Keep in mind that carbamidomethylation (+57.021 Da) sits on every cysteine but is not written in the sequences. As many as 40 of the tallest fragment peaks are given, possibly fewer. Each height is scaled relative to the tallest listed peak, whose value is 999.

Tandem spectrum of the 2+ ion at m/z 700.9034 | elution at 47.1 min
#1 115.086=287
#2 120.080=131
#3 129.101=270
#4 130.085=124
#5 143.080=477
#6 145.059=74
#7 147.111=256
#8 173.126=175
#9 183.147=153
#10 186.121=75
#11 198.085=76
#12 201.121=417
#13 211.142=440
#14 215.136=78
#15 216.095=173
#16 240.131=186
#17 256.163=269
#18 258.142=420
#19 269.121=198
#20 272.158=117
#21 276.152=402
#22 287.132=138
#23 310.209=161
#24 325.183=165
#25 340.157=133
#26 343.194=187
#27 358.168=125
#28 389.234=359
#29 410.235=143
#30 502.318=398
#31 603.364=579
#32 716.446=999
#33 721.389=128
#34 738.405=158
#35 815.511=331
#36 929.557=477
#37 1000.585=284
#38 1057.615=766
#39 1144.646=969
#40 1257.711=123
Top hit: AALSGANVLTLIEK picked at isotope +1 (prob. 0.90)
Modified residues: none; Matched intensity: 80%; Backbone bonds with an ion: 12 of 13; Protein match: Prolow-density lipoprotein receptor-related protein 1 (LRP1, Q07954); Location: 2361-2374; Order not shown by the fragments: none
What each peak is: 115.086 -> a2, 129.101 -> y1-H2O, 130.085 -> y1-NH3, 143.080 -> b2, 145.059 -> internal SG, 147.111 -> y1, 173.126 -> internal LS-CO, 198.085 -> internal SGA-H2O, 201.121 -> internal LS, 215.136 -> internal LT, 216.095 -> internal SGA, 256.163 -> b3, 258.142 -> y2-H2O, 272.158 -> internal ALS, 276.152 -> y2, 325.183 -> b4-H2O, 343.194 -> b4, 389.234 -> y3, 502.318 -> y4, 603.364 -> y5, 716.446 -> y6, 815.511 -> y7, 929.557 -> y8, 1000.585 -> y9, 1057.615 -> y10, 1144.646 -> y11

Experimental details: Sample species: Homo sapiens. enzyme=trypsin. Fragmentation method: HCD.